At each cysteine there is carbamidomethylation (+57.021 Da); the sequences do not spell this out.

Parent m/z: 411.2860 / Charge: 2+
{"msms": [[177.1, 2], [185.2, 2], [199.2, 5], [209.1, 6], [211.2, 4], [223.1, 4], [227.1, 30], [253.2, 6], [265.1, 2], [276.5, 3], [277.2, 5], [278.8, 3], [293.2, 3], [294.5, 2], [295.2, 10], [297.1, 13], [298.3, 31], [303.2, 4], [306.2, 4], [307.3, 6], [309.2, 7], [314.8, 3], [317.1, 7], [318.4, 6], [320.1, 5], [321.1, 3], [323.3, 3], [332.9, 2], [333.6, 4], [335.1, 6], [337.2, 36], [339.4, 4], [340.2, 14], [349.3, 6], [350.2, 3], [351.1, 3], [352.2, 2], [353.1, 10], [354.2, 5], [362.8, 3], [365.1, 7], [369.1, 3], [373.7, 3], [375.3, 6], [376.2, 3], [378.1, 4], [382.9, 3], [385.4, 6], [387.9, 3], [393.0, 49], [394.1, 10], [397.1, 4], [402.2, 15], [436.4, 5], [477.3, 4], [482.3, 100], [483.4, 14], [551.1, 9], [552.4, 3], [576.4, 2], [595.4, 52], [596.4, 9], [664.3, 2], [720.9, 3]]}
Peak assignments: 482.3 is y4, 595.4 is y5, 298.3 is y5²⁺, 227.1 is b2, 402.2 is precursor-H2O²⁺, 483.4 is y4 M+1, 340.2 is b3, 596.4 is y5 M+1, 209.1 is b2-H2O, 385.4 is y3, 199.2 is a2
Best hit: LILPPLR (prob. 0.85)
Modified residues: none | Error: +4.8 ppm | Backbone bonds with an ion: 3 of 6 | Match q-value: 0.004 | Species: Trypanosoma brucei | Neutral mass: 820.557 Da

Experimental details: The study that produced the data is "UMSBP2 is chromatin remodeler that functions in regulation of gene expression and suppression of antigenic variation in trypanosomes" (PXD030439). Source organism: Trypanosoma brucei. Proteolysis was carried out with trypsin. Measured on LTQ Orbitrap (CID). MS2 resolution: low (0.5 m/z tolerance).